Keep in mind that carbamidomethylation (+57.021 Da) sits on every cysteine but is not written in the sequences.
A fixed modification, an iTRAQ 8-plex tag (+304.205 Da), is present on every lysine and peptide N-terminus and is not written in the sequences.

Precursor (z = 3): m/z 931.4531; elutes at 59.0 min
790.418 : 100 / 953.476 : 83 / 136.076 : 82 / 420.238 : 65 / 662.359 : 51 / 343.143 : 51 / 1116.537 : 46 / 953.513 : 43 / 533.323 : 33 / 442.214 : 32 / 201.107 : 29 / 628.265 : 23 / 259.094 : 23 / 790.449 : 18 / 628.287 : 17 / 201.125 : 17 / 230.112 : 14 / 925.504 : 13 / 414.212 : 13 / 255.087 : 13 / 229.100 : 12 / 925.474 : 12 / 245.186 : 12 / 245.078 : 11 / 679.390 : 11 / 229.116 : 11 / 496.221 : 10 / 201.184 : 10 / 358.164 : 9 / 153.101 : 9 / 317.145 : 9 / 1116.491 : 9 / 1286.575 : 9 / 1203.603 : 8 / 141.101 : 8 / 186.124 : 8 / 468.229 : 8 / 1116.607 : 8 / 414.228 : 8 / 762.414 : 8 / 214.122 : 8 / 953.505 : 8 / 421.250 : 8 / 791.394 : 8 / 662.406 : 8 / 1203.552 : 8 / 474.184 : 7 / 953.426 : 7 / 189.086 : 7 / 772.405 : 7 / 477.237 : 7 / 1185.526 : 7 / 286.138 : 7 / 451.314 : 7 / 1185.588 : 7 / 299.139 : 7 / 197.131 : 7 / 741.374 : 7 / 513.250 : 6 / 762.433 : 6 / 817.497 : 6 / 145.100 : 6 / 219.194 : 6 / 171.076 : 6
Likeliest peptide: DIEQYYSTQIDEMPMNVADLI
How sure: 90%
Molecular formula: C115[13C]7H190N27[15N]O42S2
Calculated mass: 2791.3239 Da
Error: +4.9 ppm
Bonds covered: 8 of 20
Order not shown by the fragments: T8-D19
Marked peaks: 245.186 is y2 | 420.238 is b1 | 533.323 is b2 | 662.359 is b3 | 790.418 is b4 | 953.476 is b5 | 1116.537 is b6 | 1203.603 is b7 | 772.405 is b4-18 | 1185.588 is b7-18 | 171.076 is internal-ST-18 | 189.086 is internal-ST | 229.100 is internal-MP | 229.116 is internal-ID | 230.112 is internal-TQ | 286.138 is internal-VAD | 317.145 is internal-STQ | 343.143 is internal-PMN | 474.184 is internal-MPMN | 136.076 is imm. Y

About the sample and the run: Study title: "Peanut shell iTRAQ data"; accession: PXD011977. Species: Arachis hypogaea. Digestion was done with trypsin. Measurements were performed with TripleTOF 5600 as the instrument.